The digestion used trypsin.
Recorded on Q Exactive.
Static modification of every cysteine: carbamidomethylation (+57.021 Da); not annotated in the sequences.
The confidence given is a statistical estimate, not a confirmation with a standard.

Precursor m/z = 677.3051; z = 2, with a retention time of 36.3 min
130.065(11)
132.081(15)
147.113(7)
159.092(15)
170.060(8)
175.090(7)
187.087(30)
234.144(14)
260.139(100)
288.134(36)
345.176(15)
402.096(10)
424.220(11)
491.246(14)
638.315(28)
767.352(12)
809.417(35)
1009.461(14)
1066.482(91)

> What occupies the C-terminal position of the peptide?
That is lysine (K).

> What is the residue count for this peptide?
11 amino acid residues.

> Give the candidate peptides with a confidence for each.
TWGNQEFEQSK
How sure: 0.99
Lower-ranked matches: none

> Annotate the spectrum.
a2 = 260.139 | y9 = 1066.482 | b2 = 288.134 | y5 = 638.315 | Imm-W = 159.092 | y3-NH3 = 345.176 | y2 = 234.144 | y8 = 1009.461 | y4 = 491.246 | y6 = 767.352 | y1 = 147.113

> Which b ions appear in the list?
b2.

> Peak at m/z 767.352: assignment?
m/z 767.352 represents y6, namely the last 6 residues (EFEQSK), charge 1+.

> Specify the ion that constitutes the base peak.
At m/z 260.139 the ion is a2, which denotes the first 2 residues (TW), charge 1+, minus CO.